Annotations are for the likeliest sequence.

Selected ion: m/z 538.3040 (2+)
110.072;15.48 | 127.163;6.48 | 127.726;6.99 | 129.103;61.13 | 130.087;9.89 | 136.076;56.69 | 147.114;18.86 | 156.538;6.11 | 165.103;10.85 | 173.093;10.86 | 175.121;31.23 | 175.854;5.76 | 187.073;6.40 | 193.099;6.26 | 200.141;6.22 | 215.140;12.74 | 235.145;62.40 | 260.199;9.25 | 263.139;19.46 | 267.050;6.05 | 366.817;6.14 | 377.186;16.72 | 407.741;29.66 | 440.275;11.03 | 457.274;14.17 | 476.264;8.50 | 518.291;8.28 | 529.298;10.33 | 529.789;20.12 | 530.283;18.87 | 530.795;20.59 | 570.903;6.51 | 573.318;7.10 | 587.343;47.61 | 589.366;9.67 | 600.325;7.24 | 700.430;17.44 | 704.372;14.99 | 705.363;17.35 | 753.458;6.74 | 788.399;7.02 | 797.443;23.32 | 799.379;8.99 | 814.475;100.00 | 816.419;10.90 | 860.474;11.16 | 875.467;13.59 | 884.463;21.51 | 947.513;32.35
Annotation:
m/z 147.11: y1
m/z 260.20: y2
m/z 476.26: y4
m/z 589.37: y5
m/z 704.37: y6
m/z 860.47: y8
m/z 947.51: y9
m/z 600.33: b6
m/z 816.42: b8
m/z 129.10: y1-H2O
m/z 130.09: y1-NH3
m/z 799.38: b8-NH3
m/z 529.30: parent-H2O(2+)
m/z 529.79: parent-NH3(2+)
Hits:
1. KSGVDISEIK [99%]
PTMs: none
Chemical formula: C46H82N12O17
Calculated monoisotopic mass: 1074.5921 Da
Mass error: +1.3 ppm
Intensity explained: 26%
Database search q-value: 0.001
Residues the ladder does not order: G3-V4, S7-E8

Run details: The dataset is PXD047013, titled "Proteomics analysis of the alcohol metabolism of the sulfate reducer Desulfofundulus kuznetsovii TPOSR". Species: Desulfofundulus sp. TPOSR. The sample: strain: TPOSR (DSM 110707); genome: GCF_011393055.1; material: cells; treatment: lactate (20 mM) as electron donor; time: mid-exponential phase. Protease: trypsin. Fragmentation by HCD; spectra measured on Orbitrap Exploris 480.